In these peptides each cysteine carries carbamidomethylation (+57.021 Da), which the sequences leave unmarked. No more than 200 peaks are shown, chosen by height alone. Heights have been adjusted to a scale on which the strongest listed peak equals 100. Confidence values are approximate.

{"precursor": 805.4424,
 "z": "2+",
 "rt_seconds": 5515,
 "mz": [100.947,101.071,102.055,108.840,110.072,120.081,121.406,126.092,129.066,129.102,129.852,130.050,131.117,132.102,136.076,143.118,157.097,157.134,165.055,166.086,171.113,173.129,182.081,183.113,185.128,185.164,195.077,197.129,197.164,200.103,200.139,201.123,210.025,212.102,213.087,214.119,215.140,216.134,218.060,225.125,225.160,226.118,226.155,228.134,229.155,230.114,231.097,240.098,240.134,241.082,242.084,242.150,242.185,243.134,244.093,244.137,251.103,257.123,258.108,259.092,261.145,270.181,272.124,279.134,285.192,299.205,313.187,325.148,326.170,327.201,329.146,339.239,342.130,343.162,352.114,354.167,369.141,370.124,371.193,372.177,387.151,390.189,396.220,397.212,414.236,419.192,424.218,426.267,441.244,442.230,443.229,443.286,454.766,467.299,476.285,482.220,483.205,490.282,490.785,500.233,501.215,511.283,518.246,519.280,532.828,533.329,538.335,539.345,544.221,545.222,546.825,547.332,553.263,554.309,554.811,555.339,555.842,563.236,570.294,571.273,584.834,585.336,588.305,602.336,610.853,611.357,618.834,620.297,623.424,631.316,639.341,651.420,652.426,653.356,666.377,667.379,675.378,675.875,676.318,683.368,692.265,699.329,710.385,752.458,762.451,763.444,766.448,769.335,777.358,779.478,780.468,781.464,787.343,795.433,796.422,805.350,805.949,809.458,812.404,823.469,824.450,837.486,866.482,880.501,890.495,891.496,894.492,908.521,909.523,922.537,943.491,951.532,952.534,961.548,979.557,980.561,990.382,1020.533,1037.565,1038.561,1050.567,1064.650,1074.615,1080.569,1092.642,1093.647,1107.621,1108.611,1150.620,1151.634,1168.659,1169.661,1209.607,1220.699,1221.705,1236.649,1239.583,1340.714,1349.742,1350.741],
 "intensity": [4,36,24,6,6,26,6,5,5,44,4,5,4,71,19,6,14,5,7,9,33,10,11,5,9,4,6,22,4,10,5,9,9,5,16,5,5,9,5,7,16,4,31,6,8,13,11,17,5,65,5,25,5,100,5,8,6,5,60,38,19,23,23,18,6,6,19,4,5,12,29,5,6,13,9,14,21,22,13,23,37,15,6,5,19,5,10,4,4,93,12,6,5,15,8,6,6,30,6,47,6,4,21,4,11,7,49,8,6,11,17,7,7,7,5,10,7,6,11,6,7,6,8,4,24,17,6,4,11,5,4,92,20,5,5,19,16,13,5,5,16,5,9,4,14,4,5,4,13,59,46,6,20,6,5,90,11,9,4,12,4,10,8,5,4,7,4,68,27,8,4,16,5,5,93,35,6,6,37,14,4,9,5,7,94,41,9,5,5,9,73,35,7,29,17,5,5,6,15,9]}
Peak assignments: 101.071 imm Q, 102.055 imm E, 129.066 int. GA, 129.102 int. GV-CO, 132.102 y_1, 143.118 a_2, 157.097 int. GV, 157.134 int. AI-CO, 171.113 b_2, 185.128 int. AI, 200.103 int. GAA, 213.087 int. DP, 214.119 int. GVG, 226.155 int. PK, 230.114 int. QE-CO, 231.097 int. EE-CO, 240.098 int. QE-H2O, 241.082 int. EE-H2O, 242.084 int. EE-H2O isotope, 242.150 int. IQ, 242.185 a_3, 243.134 y_2-H2O, 244.137 y_2-H2O isotope, 258.108 int. QE, 259.092 int. EE, 261.145 y_2, 270.181 b_3, 272.124 int. VGD, 313.187 int. AIQ, 327.201 b_4, 329.146 int. GVGD, 339.239 int. PKI, 369.141 int. QEE-H2O, 371.193 int. IQE, 372.177 y_3-H2O, 387.151 int. QEE, 390.189 y_3, 414.236 a_5, 424.218 b_5-H2O, 442.230 b_5, 443.229 b_5 isotope, 454.766 b_10++, 467.299 int. PKIGA, 490.282 b_11++, 490.785 b_11++ isotope, 500.233 y_4-H2O, 501.215 y_4-NH3, 518.246 y_4, 538.335 int. PKIGAA, 546.825 b_12++, 547.332 b_12++ isotope, 584.834 y_11++, 585.336 y_11++ isotope, 602.336 b_13-NH3++, 610.853 b_13++, 611.357 b_13++ isotope, 667.379 b_7, 675.378 b_14++, 675.875 b_14++ isotope, 762.451 b_8-H2O, 780.468 b_8, 837.486 b_9, 891.496 b_10-NH3, 908.521 b_10, 909.523 b_10 isotope, 961.548 b_11-H2O, 979.557 b_11, 980.561 b_11 isotope, 1064.650 a_12, 1092.642 b_12, 1093.647 b_12 isotope, 1151.634 y_11-NH3, 1168.659 y_11, 1169.661 y_11 isotope, 1220.699 b_13, 1221.705 b_13 isotope, 1340.714 y_13, 1349.742 b_14, 1350.741 b_14 isotope
Leading candidate: LGVGDPKIGAAIQEEL (confident, 99%)
Share of listed intensity explained: 63% | Protein match: Nucleolar protein 56 (NOP56, O00567) | Protein positions: 93-108 | Order taken from the database: L1-G2, P6-K7

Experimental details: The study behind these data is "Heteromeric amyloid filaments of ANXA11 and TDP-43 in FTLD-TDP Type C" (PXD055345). The sample material stems from Homo sapiens. Sample details: material: prefrontal cortex, sarkosyl-insoluble filament extract; clinical group: FTLD-TDP type C; extract: sarkosyl-insoluble, chymotrypsin digest; fraction: 3. The protease here was chymotrypsin. Acquisition: HCD on Q Exactive Plus.